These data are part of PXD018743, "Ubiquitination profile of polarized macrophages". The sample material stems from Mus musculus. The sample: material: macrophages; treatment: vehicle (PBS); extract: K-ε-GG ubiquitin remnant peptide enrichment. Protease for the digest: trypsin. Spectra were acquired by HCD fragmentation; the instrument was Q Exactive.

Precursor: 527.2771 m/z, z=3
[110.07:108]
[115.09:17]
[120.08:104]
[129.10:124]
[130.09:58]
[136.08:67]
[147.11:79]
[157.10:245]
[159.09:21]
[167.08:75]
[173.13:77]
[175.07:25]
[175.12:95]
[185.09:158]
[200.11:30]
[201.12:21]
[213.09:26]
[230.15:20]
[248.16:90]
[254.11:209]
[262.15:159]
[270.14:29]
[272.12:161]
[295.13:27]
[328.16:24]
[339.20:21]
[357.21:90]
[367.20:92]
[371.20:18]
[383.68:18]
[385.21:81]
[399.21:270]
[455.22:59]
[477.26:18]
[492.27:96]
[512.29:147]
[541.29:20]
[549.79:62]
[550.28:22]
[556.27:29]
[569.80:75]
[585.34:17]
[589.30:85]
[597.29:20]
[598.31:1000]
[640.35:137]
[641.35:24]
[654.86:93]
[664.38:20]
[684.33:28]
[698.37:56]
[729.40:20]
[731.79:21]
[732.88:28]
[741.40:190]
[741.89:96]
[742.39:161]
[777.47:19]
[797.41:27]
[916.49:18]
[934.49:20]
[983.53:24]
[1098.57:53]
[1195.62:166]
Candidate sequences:
* PSSLPDK(gg)TQLHSR [confident]
Mods: a diglycine remnant of ubiquitin on K7 | Calculated monoisotopic mass: 1578.8114 Da | Explained intensity: 82% | Cleavages seen: 12 of 12 | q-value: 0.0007 | Taxon: Mus musculus | Neutral mass: 1578.809 Da | Order not fixed by the main ion series: none
Ion assignments:
| m/z | ion |
|---|---|
| 110.07 | imm. H |
| 157.10 | a2 |
| 167.08 | b2-18 |
| 173.13 | internal SL-28 |
| 175.07 | internal SS |
| 175.12 | y1 |
| 185.09 | b2 |
| 200.11 | y3^2 |
| 201.12 | internal SL |
| 213.09 | internal PD |
| 254.11 | b3-18 |
| 262.15 | y2 |
| 272.12 | b3 |
| 357.21 | a4 |
| 367.20 | b4-18 |
| 371.20 | y6^2 |
| 385.21 | b4 |
| 399.21 | y3 |
| 455.22 | internal PDK(gg) |
| 492.27 | y7^2 |
| 512.29 | y4 |
| 549.79 | y8^2 |
| 556.27 | internal PDK(gg)T |
| 585.34 | internal K(gg)TQL |
| 589.30 | y9-18^2 |
| 597.29 | b6 |
| 598.31 | y9^2 |
| 640.35 | y5 |
| 654.86 | y10^2 |
| 684.33 | internal PDK(gg)TQ |
| 698.37 | y11^2 |
| 732.88 | y12-18^2 |
| 741.40 | y6 |
| 741.89 | y12^2 |
| 742.39 | y12^2 isotope |
| 797.41 | internal PDK(gg)TQL |
| 983.53 | y7 |
| 1098.57 | y8 |
| 1195.62 | y9 |